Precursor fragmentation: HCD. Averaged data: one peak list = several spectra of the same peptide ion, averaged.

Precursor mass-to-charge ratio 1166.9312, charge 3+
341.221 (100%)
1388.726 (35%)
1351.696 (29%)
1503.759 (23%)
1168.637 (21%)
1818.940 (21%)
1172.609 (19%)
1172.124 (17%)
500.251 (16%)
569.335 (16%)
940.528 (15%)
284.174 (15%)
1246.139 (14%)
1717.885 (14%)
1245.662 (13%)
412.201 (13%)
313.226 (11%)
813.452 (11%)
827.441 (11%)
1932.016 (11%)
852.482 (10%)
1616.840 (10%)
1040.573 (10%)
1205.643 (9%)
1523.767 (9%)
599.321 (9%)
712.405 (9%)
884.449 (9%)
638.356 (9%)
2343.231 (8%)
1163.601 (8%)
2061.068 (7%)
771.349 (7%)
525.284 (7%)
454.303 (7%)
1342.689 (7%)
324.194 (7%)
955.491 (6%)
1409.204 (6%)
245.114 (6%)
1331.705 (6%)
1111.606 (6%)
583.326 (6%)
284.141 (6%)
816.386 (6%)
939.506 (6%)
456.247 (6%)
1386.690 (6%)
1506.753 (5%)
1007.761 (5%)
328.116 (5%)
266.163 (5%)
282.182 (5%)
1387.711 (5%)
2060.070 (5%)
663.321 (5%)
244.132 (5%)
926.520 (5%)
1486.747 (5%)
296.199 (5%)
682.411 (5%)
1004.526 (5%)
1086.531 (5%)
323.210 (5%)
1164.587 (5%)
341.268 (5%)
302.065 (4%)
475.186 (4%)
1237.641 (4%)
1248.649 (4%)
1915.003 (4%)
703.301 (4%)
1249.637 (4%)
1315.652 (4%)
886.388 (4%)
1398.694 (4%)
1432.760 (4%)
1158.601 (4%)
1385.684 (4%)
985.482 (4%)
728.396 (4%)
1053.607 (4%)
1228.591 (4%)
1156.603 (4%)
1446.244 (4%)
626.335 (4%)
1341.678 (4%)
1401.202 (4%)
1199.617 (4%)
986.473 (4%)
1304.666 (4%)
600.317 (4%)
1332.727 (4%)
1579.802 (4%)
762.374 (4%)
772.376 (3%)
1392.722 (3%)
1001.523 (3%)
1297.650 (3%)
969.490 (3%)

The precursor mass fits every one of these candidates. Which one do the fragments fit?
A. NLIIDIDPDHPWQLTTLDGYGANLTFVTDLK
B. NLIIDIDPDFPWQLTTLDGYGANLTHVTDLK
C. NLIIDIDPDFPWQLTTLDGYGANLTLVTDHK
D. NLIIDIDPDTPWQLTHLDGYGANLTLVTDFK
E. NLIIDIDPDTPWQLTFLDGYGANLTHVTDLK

C fits best. Matched b and y ions: 10 for A, 25 for B, 27 for C, 10 for D and 18 for E.

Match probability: 99%
Ion assignments:
341.221: b3
1388.726: y13
1351.696: y24²⁺
1503.759: y14
1168.637: y11
1818.940: y17
1172.609: y21²⁺+i
1172.124: y21²⁺
500.251: y4
569.335: b5
284.174: y2
1717.885: y16
1245.662: y22²⁺
412.201: internal PWQ
313.226: a3
813.452: y7
1932.016: y18
1616.840: y15
1040.573: y9
599.321: y5
712.405: y6
2343.231: y21
1163.601: y21-NH3²⁺
2061.068: y19+i
771.349: internal PDFPWQ
525.284: internal PWQL
454.303: b4
1342.689: y24-H2O²⁺
324.194: b3-NH3
1409.204: y25²⁺
1331.705: y12
1111.606: y10
284.141: internal PW
328.116: internal DPD
266.163: y2-H2O
2060.070: y19
1486.747: y14-NH3
682.411: b6
323.210: b3-H2O
475.186: internal DPDF
1915.003: y18-NH3
1156.603: b10
626.335: internal PWQLT
600.317: y5+i
1332.727: y12+i
1579.802: y28²⁺